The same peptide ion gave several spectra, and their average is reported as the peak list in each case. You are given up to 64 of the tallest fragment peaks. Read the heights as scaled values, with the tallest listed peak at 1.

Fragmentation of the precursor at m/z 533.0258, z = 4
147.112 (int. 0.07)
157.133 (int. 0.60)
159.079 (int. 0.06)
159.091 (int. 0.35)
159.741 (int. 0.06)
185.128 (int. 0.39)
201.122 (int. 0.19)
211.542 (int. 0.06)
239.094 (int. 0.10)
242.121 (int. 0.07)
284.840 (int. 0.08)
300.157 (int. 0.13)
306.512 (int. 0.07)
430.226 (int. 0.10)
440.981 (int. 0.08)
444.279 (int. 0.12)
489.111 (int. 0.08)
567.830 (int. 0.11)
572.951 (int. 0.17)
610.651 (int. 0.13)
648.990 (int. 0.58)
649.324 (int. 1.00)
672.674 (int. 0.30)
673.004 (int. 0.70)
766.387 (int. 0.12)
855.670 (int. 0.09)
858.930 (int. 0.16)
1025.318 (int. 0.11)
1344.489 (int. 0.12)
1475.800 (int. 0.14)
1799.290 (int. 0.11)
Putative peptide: LADIWWDDKKHYNPSLK 90%
Mods: none
Chemical formula: C100H145N25O27
Theoretical neutral mass: 2128.0742 Da
Matched intensity: 76%
Stretches of unproven order: W5-N13, P14-L16
Fragment matches:
147.112 (int. 0.07) <y1>
157.133 (int. 0.60) <a2>
159.079 (int. 0.06) <unassigned>
159.091 (int. 0.35) <immonium W>
159.741 (int. 0.06) <unassigned>
185.128 (int. 0.39) <b2>
201.122 (int. 0.19) <internal-SL>
211.542 (int. 0.06) <unassigned>
239.094 (int. 0.10) <unassigned>
242.121 (int. 0.07) <unassigned>
284.840 (int. 0.08) <unassigned>
300.157 (int. 0.13) <b3>
306.512 (int. 0.07) <unassigned>
430.226 (int. 0.10) <unassigned>
440.981 (int. 0.08) <unassigned>
444.279 (int. 0.12) <y4>
489.111 (int. 0.08) <unassigned>
567.830 (int. 0.11) <unassigned>
572.951 (int. 0.17) <y13+++>
610.651 (int. 0.13) <y14+++>
648.990 (int. 0.58) <y15+++>
649.324 (int. 1.00) <y15+++ M+1>
672.674 (int. 0.30) <y16+++>
673.004 (int. 0.70) <y16+++ M+1>
766.387 (int. 0.12) <unassigned>
855.670 (int. 0.09) <unassigned>
858.930 (int. 0.16) <y13++>
1025.318 (int. 0.11) <unassigned>
1344.489 (int. 0.12) <unassigned>
1475.800 (int. 0.14) <unassigned>
1799.290 (int. 0.11) <unassigned>

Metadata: Which fragmentation method? HCD.